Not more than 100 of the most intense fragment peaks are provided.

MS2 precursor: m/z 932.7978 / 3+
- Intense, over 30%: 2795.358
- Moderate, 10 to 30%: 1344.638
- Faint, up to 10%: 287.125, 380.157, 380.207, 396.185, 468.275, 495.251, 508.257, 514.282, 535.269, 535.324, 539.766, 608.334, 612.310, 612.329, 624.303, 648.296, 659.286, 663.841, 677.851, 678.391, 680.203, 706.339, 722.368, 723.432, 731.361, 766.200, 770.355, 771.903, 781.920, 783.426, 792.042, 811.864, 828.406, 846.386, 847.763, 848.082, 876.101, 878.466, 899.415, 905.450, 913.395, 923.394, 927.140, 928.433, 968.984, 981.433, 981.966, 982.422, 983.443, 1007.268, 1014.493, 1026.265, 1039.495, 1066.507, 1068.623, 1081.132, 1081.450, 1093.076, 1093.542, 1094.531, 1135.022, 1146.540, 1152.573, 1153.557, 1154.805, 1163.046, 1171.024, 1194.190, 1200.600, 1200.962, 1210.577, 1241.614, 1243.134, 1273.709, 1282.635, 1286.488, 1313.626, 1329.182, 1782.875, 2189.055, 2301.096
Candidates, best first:
#1 AVSGPAEYLQHSIVPTMHYQDSLPR (prob. 90%)
Calculated mass: 2795.3701 Da; Precursor error: +0.5 ppm; Matched intensity: 15%; Protein match: Carnitine O-palmitoyltransferase 2, mitochondrial (Cpt2, P52825); Position in protein: 27-51; Observed mass: 2795.372 Da; Peptide ends: one end was not made by the enzyme; Order not fixed by the main ion series: A1-V2, S3-G4, P5-E7, Y8-H11, S12-I13, H18-D21, S22-R25
Matched peaks: y8²⁺ (508.257), b7 (612.310), y10²⁺ (624.303), y12²⁺ (722.368), y23³⁺ (876.101), y9 (1146.540), b11 (1153.557), b21²⁺ (1163.046), y21²⁺ (1241.614), y23²⁺ (1313.626), y11 (1344.638)

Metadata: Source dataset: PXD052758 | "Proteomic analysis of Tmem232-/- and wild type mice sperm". The biological material was derived from Mus musculus. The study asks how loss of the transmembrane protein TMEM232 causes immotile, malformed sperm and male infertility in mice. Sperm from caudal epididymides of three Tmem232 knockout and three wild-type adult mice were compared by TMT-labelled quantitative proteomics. Experimental condition: material: sperm from caudal epididymis; time: 8 weeks old; multiplexed genotypes: Tmem232 knockout and wild type. Digested with trypsin. The experiment used timsTOF Pro as its mass spectrometer. These are deconvoluted peaks, so an ion of higher charge, the precursor included, can appear at its 1+ m/z.